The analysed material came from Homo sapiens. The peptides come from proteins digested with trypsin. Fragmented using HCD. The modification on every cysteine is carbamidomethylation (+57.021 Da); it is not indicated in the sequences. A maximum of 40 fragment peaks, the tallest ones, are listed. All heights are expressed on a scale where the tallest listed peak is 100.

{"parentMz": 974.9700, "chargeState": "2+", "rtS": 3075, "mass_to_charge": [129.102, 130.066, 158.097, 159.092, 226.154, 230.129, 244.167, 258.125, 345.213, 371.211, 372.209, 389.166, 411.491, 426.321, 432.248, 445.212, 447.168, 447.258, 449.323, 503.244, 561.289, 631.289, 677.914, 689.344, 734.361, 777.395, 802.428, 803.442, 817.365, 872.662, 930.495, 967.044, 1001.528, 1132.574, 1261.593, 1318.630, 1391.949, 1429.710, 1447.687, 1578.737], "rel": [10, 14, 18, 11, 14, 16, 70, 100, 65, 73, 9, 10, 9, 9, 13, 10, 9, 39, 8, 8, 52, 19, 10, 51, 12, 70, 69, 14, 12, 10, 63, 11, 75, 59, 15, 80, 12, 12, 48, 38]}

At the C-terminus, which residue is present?
Lysine, written K.

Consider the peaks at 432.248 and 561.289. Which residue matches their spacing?
It works out to 129.041, which fits glutamate (E) (residue mass 129.043).

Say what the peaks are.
{"244.167": "y2 +PK", "345.213": "y3 +T", "432.248": "y4 +S", "561.289": "y5 +E", "689.344": "y6 +Q", "802.428": "y7 +L", "930.495": "y8 +Q", "1001.528": "y9 +A", "1132.574": "y10 +M", "1261.593": "y11 +Q[Deamidated]", "1318.630": "y12 +G", "1447.687": "y13 +E", "1578.737": "y14 +M", "258.125": "b2 +WA", "371.211": "b3 +L", "631.289": "b5 +ME", "817.365": "b7 +GQ[Deamidated]", "129.102": "y1-H2O", "226.154": "y2-H2O", "230.129": "a2", "445.212": "int ALME", "159.092": "imm. W"}

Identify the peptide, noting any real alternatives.
* WALMEGQ[Deamidated]MAQLQESTPK, probability 90%

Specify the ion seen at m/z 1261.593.
The peak at m/z 1261.593 is y11: the last 11 residues (QMAQLQESTPK), charge 1+.

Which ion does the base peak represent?
The m/z 258.125 peak is b2, meaning the first 2 residues (WA), charge 1+.

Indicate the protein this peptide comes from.
Protein FAM234B (FAM234B, A2RU67), residues 584 to 600.

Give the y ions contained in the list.
y2, y3, y4, y5, y6, y7, y8, y9, y10, y11, y12, y13 and y14.